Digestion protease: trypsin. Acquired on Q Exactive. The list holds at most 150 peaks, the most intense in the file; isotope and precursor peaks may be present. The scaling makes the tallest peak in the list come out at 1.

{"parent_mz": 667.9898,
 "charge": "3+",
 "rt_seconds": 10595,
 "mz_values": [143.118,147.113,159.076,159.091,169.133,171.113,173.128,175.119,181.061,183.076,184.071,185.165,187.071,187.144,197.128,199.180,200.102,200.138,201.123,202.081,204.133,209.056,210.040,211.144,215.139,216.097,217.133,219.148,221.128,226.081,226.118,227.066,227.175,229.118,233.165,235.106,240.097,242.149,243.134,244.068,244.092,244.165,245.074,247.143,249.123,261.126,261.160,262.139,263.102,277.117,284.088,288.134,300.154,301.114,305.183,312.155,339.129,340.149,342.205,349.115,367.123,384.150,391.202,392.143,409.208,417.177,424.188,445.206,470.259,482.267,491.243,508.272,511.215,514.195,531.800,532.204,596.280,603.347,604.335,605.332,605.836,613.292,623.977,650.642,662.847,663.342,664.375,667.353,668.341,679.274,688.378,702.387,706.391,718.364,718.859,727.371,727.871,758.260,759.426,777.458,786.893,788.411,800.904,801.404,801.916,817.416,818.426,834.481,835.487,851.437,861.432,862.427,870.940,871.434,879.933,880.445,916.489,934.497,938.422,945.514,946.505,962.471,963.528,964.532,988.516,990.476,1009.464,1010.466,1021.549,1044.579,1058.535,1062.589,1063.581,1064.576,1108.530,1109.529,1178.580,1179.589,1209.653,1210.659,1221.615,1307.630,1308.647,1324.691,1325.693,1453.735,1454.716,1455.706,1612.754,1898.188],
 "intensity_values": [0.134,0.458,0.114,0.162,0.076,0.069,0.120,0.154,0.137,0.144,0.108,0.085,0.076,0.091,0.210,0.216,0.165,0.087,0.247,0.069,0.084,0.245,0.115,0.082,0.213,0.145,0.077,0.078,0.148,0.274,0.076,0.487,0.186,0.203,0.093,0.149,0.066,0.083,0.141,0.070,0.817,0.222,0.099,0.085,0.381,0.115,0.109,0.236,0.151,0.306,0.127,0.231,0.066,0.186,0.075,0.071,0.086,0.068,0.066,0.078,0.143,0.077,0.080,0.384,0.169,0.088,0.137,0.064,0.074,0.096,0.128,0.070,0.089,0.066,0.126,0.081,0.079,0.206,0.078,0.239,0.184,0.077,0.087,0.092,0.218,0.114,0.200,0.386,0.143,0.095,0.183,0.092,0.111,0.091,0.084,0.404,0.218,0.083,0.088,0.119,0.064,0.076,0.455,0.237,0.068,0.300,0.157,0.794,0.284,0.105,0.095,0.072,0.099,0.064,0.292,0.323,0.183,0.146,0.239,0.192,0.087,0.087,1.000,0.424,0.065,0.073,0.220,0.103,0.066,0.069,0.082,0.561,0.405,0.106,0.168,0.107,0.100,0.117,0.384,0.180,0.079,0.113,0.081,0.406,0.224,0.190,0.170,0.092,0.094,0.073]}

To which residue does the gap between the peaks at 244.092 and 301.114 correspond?
Between the peaks lies a gap of 57.022, matching glycine (G), for which the residue mass is 57.021.

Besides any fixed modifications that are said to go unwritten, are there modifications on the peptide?
None.

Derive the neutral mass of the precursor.
From (m/z − 1.00728) × 3 we get 2000.948 Da.

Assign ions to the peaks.
147.113 y1 +K, 262.139 y2 +D, 409.208 y3 +F, 508.272 y4 +V, 664.375 y5 +R, 777.458 y6 +L, 834.481 y7 +G, 963.528 y8 +E, 482.267 y8(2+), 1062.589 y9 +V, 531.800 y9(2+), 1209.653 y10 +F, 605.332 y10(2+), 1324.691 y11 +D, 662.847 y11(2+), 1453.735 y12 +E, 727.371 y12(2+), 800.904 y13(2+) +F, 851.437 y14(2+) +T, 879.933 y15(2+) +G, 244.092 b2 +DQ, 301.114 b3 +G, 391.202 y3-H2O, 491.243 y4-NH3, 945.514 y8-H2O, 946.505 y8-NH3, 1044.579 y9-H2O, 718.364 y12-H2O(2+), 870.940 y15-H2O(2+), 226.081 b2-H2O, 227.066 b2-NH3, 284.088 b3-NH3, 384.150 b4-H2O, 532.204 b5-NH3, 216.097 a2, 143.118 internal-GL-CO, 159.076 internal-GT, 171.113 internal-GL, 187.071 internal-EG, 201.123 internal-VE-CO, 219.148 internal-FV-CO, 221.128 internal-TF-CO, 229.118 internal-VE, 235.106 internal-DF-CO, 245.074 internal-ED, 247.143 internal-FV, 249.123 internal-TF, 263.102 internal-DF, 277.117 internal-FE, 300.154 internal-EGL, 392.143 internal-FED, 605.836 y10(2+) M+1, 718.859 y12-H2O(2+) M+1, 727.871 y12(2+) M+1, 801.404 y13(2+) M+1, 835.487 y7 M+1, 871.434 y15-H2O(2+) M+1, 964.532 y8 M+1, 1210.659 y10 M+1, 1325.693 y11 M+1

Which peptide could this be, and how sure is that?
- DQGTFEDFVEGLRVFDK 0.99

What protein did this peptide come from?
Uncharacterized protein isoform X1 (wu:fa98e09, A0A8M9PKL9), residues 140 to 156; number of other genes with the same peptide: 7.

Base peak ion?
m/z 963.528: y8, the last 8 residues (EGLRVFDK), charge 1+.